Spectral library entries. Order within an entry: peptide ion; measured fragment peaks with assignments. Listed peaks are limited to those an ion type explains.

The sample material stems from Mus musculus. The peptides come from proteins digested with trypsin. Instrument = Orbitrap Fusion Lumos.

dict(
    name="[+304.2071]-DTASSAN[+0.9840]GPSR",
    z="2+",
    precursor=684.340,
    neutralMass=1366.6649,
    peaks=[
    (112.087, 1, "Imm-R-NH3"),
    (155.081, 2, "internal GP"),
    (158.092, 2, "y1-NH3"),
    (175.119, 9, "y1"),
    (242.113, 1, "internal GPS"),
    (245.124, 1, "y2-NH3"),
    (305.214, 1, "tag ion"),
    (342.177, 4, "y3-NH3"),
    (359.203, 2, "y3"),
    (398.214, 4, "y4-H2O"),
    (399.198, 9, "y4-NH3"),
    (416.225, 100, "y4"),
    (420.241, 7, "b1"),
    (513.241, 3, "y5-H2O"),
    (514.225, 2, "y5-NH3"),
    (521.289, 3, "b2"),
    (531.252, 5, "y5"),
    (564.331, 1, "a3"),
    (592.326, 3, "b3"),
    (602.288, 1, "y6"),
    (679.358, 2, "b4"),
    (748.379, 2, "b5-H2O"),
    (766.390, 3, "b5"),
    (837.426, 2, "b6"),
    (847.390, 1, "y9"),
    (948.437, 10, "y10"),
    (952.453, 10, "b7"),
    (1009.474, 2, "b8"),
    (1367.671, 15, "precursor")
]
)
How sure: 0.99

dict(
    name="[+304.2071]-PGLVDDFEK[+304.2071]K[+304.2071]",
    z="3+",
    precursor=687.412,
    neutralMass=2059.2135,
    peaks=[
    (120.081, 13, "Imm-F"),
    (305.214, 52, "tag ion"),
    (451.320, 100, "y1"),
    (459.289, 19, "b2"),
    (544.377, 12, "a3"),
    (572.373, 25, "b3"),
    (580.368, 11, "y4 2+"),
    (671.441, 11, "b4"),
    (786.467, 15, "b5"),
    (901.493, 29, "b6"),
    (1177.604, 11, "b8")
]
)
How sure: 0.99

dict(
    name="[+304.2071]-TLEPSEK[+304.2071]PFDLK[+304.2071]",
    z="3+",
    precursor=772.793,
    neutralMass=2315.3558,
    peaks=[
    (120.080, 28, "Imm-F"),
    (305.214, 100, "tag ion"),
    (360.155, 13, "internal PFD"),
    (378.267, 10, "a1"),
    (406.262, 55, "b1"),
    (451.320, 95, "y1"),
    (491.350, 10, "a2"),
    (519.345, 31, "b2"),
    (564.404, 51, "y2"),
    (620.393, 15, "a3"),
    (648.388, 72, "b3"),
    (679.431, 18, "y3"),
    (697.414, 10, "b7 2+"),
    (746.436, 20, "internal PSEK[+304.2071]"),
    (826.498, 10, "y4"),
    (834.993, 17, "y9 2+"),
    (923.551, 82, "y5"),
    (961.516, 18, "b6")
]
)
How sure: 0.99

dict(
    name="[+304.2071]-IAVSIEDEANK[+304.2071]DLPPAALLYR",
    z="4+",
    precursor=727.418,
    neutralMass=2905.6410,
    peaks=[
    (136.075, 6, "Imm-Y"),
    (173.128, 5, "internal SI-CO"),
    (175.119, 7, "y1"),
    (201.123, 5, "internal SI"),
    (240.134, 5, "internal PAA"),
    (245.076, 8, "internal ED"),
    (305.214, 18, "tag ion"),
    (337.186, 6, "internal PPAA"),
    (353.218, 4, "internal PAAL"),
    (358.160, 3, "internal IED"),
    (390.303, 7, "a1"),
    (418.298, 25, "b1"),
    (450.271, 5, "internal PPAAL"),
    (489.335, 28, "b2"),
    (547.352, 4, "internal NK[+304.2071]"),
    (548.336, 4, "internal K[+304.2071]D"),
    (560.409, 3, "a3"),
    (563.353, 8, "internal PPAALL"),
    (588.403, 31, "b3"),
    (635.387, 6, "y5"),
    (657.425, 38, "b4-H2O"),
    (662.378, 11, "internal NK[+304.2071]D"),
    (675.435, 39, "b4"),
    (706.425, 9, "y6"),
    (733.415, 9, "internal ANK[+304.2071]D"),
    (770.509, 8, "b5-H2O"),
    (788.519, 11, "b5"),
    (803.476, 43, "y7"),
    (883.504, 8, "y8-NH3"),
    (900.529, 100, "y8"),
    (917.561, 8, "b6"),
    (1013.612, 13, "y9"),
    (1032.588, 6, "b7"),
    (1128.639, 9, "y10"),
    (1674.983, 5, "y12"),
    (1746.021, 4, "y13")
]
)
How sure: 0.99

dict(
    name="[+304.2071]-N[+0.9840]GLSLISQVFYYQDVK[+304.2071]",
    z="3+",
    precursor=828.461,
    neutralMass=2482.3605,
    peaks=[
    (120.080, 42, "Imm-F"),
    (136.075, 30, "Imm-Y"),
    (183.112, 7, "internal LS-H2O"),
    (201.123, 8, "internal LS"),
    (216.098, 10, "internal SQ"),
    (228.134, 6, "internal QV"),
    (305.214, 22, "tag ion"),
    (420.241, 19, "b1"),
    (451.320, 100, "y1"),
    (550.388, 22, "y2"),
    (659.368, 20, "b4-H2O"),
    (665.415, 17, "y3"),
    (677.378, 27, "b4"),
    (772.452, 25, "b5-H2O"),
    (790.462, 55, "b5"),
    (903.547, 30, "b6"),
    (956.534, 6, "y5"),
    (1118.636, 7, "b8")
]
)
How sure: 0.99